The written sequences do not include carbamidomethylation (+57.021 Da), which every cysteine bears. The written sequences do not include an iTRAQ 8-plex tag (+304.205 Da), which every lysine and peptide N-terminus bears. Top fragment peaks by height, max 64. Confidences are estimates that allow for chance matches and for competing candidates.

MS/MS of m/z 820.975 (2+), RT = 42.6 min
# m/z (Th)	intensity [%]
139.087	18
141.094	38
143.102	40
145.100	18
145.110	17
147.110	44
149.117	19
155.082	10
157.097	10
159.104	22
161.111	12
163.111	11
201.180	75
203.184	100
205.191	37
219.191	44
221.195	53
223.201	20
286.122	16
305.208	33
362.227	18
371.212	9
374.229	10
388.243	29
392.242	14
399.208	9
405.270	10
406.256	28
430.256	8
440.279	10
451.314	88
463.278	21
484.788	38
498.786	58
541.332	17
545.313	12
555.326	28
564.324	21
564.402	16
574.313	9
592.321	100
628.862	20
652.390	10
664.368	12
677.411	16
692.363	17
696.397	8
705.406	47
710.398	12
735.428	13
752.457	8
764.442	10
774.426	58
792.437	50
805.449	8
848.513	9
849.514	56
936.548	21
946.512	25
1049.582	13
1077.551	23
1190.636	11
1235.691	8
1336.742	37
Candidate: TGEISPGMIK, 0.99
Calculated monoisotopic mass: 1639.9429 Da
Backbone bonds with an ion: 9 of 9
Stretches of unproven order: none
Explained peaks: 592.321 = b3, 451.314 = y1, 774.426 = b5-H2O, 849.514 = y5, 792.437 = b5, 705.406 = b4, 406.256 = b1, 946.512 = b7, 1077.551 = b8, 564.324 = a3, 936.548 = y6, 463.278 = b2, 564.402 = y2, 677.411 = a4, 286.122 = internal PGM, 735.428 = y4-NH3, 1190.636 = b9, 764.442 = a5, 574.313 = b3-H2O, 752.457 = y4, 1235.691 = y9

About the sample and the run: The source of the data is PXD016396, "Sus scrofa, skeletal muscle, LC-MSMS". The sample was taken from Sus scrofa domesticus. Muscle lysed in SDS/urea buffer with PMSF, reduced with TCEP, alkylated with iodoacetamide, trypsin digested, iTRAQ 8-plex labelled, pooled and fractionated; nano-LC-MS/MS on an Orbitrap instrument. The sample: run type: fraction series; strain: Duroc x Landrace x Large White crossbred; material: longissimus dorsi skeletal muscle; multiplexed diets: control (1.31% lysine), lysine deficiency (0.83% lysine), lysine rescue, pooled reference; fraction: 14. Protease for the digest: trypsin. Fragment spectra were generated by HCD and measured on Orbitrap Fusion.